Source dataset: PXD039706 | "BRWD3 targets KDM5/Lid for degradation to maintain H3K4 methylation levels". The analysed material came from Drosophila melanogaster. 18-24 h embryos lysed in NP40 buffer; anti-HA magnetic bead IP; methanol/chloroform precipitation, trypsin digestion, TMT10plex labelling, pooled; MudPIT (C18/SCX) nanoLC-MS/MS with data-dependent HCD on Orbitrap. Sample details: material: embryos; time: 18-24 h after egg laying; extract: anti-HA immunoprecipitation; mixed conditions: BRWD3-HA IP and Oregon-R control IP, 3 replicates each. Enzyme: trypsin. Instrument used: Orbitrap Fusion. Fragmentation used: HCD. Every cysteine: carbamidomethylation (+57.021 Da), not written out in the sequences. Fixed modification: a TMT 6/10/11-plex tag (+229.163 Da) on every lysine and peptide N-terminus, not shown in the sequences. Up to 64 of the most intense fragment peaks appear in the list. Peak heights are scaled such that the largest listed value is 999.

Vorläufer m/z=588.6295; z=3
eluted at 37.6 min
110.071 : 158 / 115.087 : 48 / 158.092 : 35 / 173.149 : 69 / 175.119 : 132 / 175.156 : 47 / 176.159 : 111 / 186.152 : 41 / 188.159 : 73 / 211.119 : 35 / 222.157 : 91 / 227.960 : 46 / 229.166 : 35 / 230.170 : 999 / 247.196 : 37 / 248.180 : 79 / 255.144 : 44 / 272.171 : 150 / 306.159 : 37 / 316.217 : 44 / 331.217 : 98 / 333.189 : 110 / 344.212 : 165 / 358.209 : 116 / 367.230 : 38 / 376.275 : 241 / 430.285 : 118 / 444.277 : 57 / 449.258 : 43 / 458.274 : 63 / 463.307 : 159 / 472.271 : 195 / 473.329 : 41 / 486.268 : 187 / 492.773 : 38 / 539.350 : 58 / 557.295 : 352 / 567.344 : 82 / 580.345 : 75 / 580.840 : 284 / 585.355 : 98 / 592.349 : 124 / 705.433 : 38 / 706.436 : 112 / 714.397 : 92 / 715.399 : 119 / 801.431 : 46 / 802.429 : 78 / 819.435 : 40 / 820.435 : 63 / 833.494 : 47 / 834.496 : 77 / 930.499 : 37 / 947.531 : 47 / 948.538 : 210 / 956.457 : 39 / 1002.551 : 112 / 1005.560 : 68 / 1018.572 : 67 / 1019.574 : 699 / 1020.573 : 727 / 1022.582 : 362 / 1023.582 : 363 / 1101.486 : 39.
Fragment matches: 175.119 = y1+ +R, 272.171 = y2+ +P, 331.217 = b1+ +T, 430.285 = b2+ +V, 567.344 = b3+ +H, 158.092 = y1-NH3+, 255.144 = y2-NH3+, 539.350 = a3+, 110.071 = imm. H, 230.170 = tag ion
Candidate: TVHPPQETDEEPR
Certainty: good
Modified residues: only the fixed ones
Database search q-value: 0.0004
Protein: Large ribosomal subunit protein uL22m (mRpL22, Q9VXB5)
Position in protein: 76-88
Taxon: Drosophila melanogaster